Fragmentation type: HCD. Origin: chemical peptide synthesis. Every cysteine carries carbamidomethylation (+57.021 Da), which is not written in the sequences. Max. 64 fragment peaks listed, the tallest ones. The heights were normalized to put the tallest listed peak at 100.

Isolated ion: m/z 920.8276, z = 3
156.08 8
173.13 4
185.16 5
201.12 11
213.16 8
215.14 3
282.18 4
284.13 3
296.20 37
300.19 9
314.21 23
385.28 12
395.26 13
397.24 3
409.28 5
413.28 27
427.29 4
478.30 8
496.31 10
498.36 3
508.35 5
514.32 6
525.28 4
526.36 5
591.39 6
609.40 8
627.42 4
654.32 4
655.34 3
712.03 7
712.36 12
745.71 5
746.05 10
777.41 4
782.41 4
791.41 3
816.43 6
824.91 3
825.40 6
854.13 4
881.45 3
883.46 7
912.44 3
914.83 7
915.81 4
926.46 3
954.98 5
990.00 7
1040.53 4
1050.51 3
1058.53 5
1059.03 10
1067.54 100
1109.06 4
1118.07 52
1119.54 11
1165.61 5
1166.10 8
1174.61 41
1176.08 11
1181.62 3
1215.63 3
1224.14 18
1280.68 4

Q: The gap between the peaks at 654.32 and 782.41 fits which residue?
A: That is a gap of 128.09, so it matches lysine (K) (residue mass 128.09).

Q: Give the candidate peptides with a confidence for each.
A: LSIVLTPQFLSHDQGQLTKELQQH - 0.99

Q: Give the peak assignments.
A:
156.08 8 y1
173.13 4 a2
185.16 5 internal IV-CO
201.12 11 b2
213.16 8 internal IV
215.14 3 internal LT
282.18 4 internal SIV-H2O
284.13 3 y2
296.20 37 b3-H2O
300.19 9 internal SIV
314.21 23 b3
385.28 12 a4
395.26 13 b4-H2O
397.24 3 unassigned
409.28 5 unassigned
413.28 27 b4
427.29 4 internal IVLT
478.30 8 unassigned
496.31 10 unassigned
498.36 3 a5
508.35 5 b5-H2O
514.32 6 unassigned
525.28 4 y4
526.36 5 b5
591.39 6 unassigned
609.40 8 b6-H2O
627.42 4 b6
654.32 4 y5
655.34 3 y11++
712.03 7 unassigned
712.36 12 unassigned
745.71 5 unassigned
746.05 10 unassigned
777.41 4 unassigned
782.41 4 y6
791.41 3 unassigned
816.43 6 y21+++
824.91 3 y14++
825.40 6 unassigned
854.13 4 y22+++
881.45 3 y15++
883.46 7 y7
912.44 3 unassigned
914.83 7 precursor-H2O+++
915.81 4 unassigned
926.46 3 unassigned
954.98 5 y16++
990.00 7 unassigned
1040.53 4 unassigned
1050.51 3 unassigned
1058.53 5 y18-H2O++
1059.03 10 y18-NH3++
1067.54 100 y18++
1109.06 4 y19-H2O++
1118.07 52 y19++
1119.54 11 unassigned
1165.61 5 y20-H2O++
1166.10 8 y20-NH3++
1174.61 41 y20++
1176.08 11 unassigned
1181.62 3 y10
1215.63 3 y21-NH3++
1224.14 18 y21++
1280.68 4 y22++